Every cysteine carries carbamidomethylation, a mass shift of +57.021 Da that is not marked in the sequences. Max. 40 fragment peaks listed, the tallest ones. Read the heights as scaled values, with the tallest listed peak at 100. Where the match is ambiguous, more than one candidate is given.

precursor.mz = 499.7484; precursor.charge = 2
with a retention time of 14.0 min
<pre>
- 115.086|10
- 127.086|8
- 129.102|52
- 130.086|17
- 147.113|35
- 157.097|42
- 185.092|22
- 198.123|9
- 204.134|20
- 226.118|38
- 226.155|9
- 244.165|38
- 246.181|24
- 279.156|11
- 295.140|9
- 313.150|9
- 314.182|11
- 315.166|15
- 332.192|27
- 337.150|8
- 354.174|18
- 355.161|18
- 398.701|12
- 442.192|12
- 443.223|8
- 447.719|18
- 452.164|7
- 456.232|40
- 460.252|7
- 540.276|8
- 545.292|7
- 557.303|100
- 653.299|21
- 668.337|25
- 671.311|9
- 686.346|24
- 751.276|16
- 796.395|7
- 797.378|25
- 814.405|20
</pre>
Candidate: SPQEPQQGK
Assignment confidence: 0.99
Mods: none
Bonds covered: 8 of 8
Protein match: Lck-interacting transmembrane adapter 1 (LIME1, Q9H400)
Location: 179-187
Organism: Homo sapiens
Precursor neutral mass: 997.482 Da
Peak identities:
<pre>
- 115.086|10 <none>
- 127.086|8 <none>
- 129.102|52 <y1-H2O>
- 130.086|17 <y1-NH3>
- 147.113|35 <y1>
- 157.097|42 <a2>
- 185.092|22 <b2>
- 198.123|9 <internal-PQ-CO>
- 204.134|20 <y2>
- 226.118|38 <internal-PQ>
- 226.155|9 <none>
- 244.165|38 <none>
- 246.181|24 <none>
- 279.156|11 <y5 2+>
- 295.140|9 <b3-H2O>
- 313.150|9 <b3>
- 314.182|11 <y3-H2O>
- 315.166|15 <y3-NH3>
- 332.192|27 <y3>
- 337.150|8 <internal-PQE-H2O>
- 354.174|18 <internal-PQQ>
- 355.161|18 <internal-PQE>
- 398.701|12 <y7-H2O 2+>
- 442.192|12 <b4>
- 443.223|8 <y4-NH3>
- 447.719|18 <y8-NH3 2+>
- 452.164|7 <none>
- 456.232|40 <y8 2+>
- 460.252|7 <y4>
- 540.276|8 <y5-NH3>
- 545.292|7 <none>
- 557.303|100 <y5>
- 653.299|21 <none>
- 668.337|25 <y6-H2O>
- 671.311|9 <none>
- 686.346|24 <y6>
- 751.276|16 <none>
- 796.395|7 <y7-H2O>
- 797.378|25 <y7-NH3>
- 814.405|20 <y7>
</pre>

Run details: This one is from Homo sapiens. Experimental condition: clinical group: histologically normal; time: adult; material: CD8+ T cells; extract: SDS-PAGE gel protein fractionation; method: gel fractionation, LTQ Orbitrap Elite; fraction: 18. Proteolytic enzyme: trypsin. Precursor fragmentation: HCD.